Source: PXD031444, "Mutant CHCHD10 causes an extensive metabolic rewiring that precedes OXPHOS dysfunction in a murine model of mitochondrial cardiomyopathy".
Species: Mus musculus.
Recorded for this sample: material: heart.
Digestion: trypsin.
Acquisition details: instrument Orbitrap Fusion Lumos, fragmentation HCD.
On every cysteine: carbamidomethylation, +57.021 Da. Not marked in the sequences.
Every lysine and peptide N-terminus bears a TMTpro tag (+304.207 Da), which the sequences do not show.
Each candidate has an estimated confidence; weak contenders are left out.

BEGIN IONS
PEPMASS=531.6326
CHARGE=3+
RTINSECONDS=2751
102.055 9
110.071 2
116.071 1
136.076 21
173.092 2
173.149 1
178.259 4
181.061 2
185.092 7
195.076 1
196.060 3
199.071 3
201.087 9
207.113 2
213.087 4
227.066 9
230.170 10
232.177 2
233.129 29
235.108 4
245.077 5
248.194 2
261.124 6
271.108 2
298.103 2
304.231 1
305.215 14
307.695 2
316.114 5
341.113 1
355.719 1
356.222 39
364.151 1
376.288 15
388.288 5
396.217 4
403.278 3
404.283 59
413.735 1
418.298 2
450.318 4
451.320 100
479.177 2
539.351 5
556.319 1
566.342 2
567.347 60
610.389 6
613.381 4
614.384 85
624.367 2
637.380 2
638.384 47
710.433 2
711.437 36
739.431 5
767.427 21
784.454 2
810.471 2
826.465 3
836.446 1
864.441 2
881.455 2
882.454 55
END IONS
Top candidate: VYAEDPYK, probability 99%
Calculated mass: 1591.8743 Da
Precursor mass error: +1.0 ppm
Intensity explained: 90%
Cleavages seen: 7 of 7
Source protein: Propionyl-CoA carboxylase alpha chain, mitochondrial (Pcca, Q91ZA3)
Location: 396-403
Observed mass: 1591.876 Da
Peak assignments: 451.32 (y1), 614.38 (y2), 307.70 (y2^2+), 711.44 (y3), 356.22 (y3^2+), 826.47 (y4), 413.74 (y4^2+), 404.28 (b1), 567.35 (b2), 638.38 (b3), 767.43 (b4), 882.45 (b5), 864.44 (b5-18), 376.29 (a1), 539.35 (a2), 610.39 (a3), 739.43 (a4), 173.09 (int. AE-28), 185.09 (int. DP-28), 201.09 (int. AE), 207.11 (int. YA-28), 213.09 (int. DP), 227.07 (int. ED-18), 233.13 (int. PY-28), 235.11 (int. YA), 245.08 (int. ED), 261.12 (int. PY), 298.10 (int. AED-18), 316.11 (int. AED), 364.15 (int. YAE), 479.18 (int. YAED), 102.06 (imm. E), 136.08 (imm. Y), 305.22 (intact tag)